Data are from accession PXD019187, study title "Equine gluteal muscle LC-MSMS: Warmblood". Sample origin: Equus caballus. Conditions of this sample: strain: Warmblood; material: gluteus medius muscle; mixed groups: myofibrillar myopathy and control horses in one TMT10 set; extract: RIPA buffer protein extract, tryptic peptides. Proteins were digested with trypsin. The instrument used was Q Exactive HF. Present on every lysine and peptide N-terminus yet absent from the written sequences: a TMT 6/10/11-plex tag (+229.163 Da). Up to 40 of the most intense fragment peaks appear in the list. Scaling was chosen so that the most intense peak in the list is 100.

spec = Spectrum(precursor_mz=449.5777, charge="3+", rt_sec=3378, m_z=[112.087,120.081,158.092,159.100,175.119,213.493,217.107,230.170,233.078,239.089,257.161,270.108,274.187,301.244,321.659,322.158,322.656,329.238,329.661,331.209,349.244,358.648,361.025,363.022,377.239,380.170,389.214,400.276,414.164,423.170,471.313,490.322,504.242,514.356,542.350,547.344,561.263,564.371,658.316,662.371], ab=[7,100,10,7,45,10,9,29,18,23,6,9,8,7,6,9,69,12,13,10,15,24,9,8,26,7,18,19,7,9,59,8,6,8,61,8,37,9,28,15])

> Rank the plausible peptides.
- VAAAFPGDVDR - 0.99

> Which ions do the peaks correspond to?
- 175.119: y1
- 389.214: y3
- 504.242: y4
- 561.263: y5
- 658.316: y6
- 329.661: y6^2+
- 329.238: b1
- 400.276: b2
- 471.313: b3
- 542.350: b4
- 158.092: y1-NH3
- 301.244: a1
- 514.356: a4
- 270.108: internal PGD
- 112.087: immonium R-NH3
- 120.081: immonium F
- 230.170: cleaved tag

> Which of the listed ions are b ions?
b1, b2, b3 and b4.

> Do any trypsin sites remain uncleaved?
Missed sites: 0.

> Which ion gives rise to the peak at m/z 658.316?
m/z 658.316 is y6: the last 6 residues (PGDVDR), charge 1+.

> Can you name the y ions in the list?
y1, y3, y4, y5 and y6.